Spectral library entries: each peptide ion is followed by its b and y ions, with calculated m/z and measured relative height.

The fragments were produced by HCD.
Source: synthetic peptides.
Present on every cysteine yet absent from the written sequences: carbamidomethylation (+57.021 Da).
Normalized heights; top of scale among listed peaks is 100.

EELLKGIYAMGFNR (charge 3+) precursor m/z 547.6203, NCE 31
{175.119, 7} [y1]
{259.092, 7} [b2]
{289.162, 7} [y2]
{312.650, 5} [y5²⁺]
{372.177, 4} [b3]
{436.230, 12} [y3]
{485.261, 2} [b4]
{493.252, 100} [y4]
{578.800, 7} [y10²⁺]
{624.292, 57} [y5]
{635.342, 3} [y11²⁺]
{670.377, 4} [b6]
{691.884, 5} [y12²⁺]
{695.329, 32} [y6]
{756.406, 2} [y13²⁺]
{783.461, 7} [b7]
{858.393, 10} [y7]
{946.524, 2} [b8]
{1017.562, 5} [b9]
{1028.498, 6} [y9]

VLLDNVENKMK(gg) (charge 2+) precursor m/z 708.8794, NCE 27
{213.160, 91} [b2]
{261.156, 9} [y1]
{326.244, 9} [b3]
{441.271, 8} [b4]
{546.261, 16} [y8²⁺]
{555.314, 8} [b5]
{602.803, 63} [y9²⁺]
{634.334, 27} [y4]
{654.382, 9} [b6]
{659.345, 24} [y10²⁺]
{763.377, 67} [y5]
{862.445, 29} [y6]
{976.488, 56} [y7]
{1091.515, 100} [y8]
{1204.599, 99} [y9]

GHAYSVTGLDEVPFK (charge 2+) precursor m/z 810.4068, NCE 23
{195.088, 71} [b2]
{266.125, 71} [b3]
{391.234, 100} [y3]
{429.188, 43} [b4]
{490.302, 14} [y4]
{516.220, 14} [b5]
{615.289, 29} [b6]
{716.336, 29} [b7]
{904.477, 29} [y8]
{1005.525, 57} [y9]
{1104.594, 14} [y10]
{1191.626, 43} [y11]
{1229.580, 71} [b12]
{1354.689, 57} [y12]
{1425.726, 71} [y13]

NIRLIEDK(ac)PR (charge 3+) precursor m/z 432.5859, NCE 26
{136.589, 13} [y2²⁺]
{175.119, 11} [y1]
{192.621, 3} [b3²⁺]
{221.642, 3} [y3²⁺]
{228.134, 3} [b2]
{249.163, 7} [b4²⁺]
{272.172, 76} [y2]
{279.156, 7} [y4²⁺]
{343.677, 3} [y5²⁺]
{384.235, 20} [b3]
{442.277, 37} [y3]
{497.319, 51} [b4]
{534.812, 100} [y8²⁺]
{557.304, 78} [y4]
{591.354, 38} [y9²⁺]
{610.404, 25} [b5]
{686.347, 82} [y5]
{739.446, 5} [b6]
{799.431, 6} [y6]
{854.473, 10} [b7]
{1024.579, 2} [b8]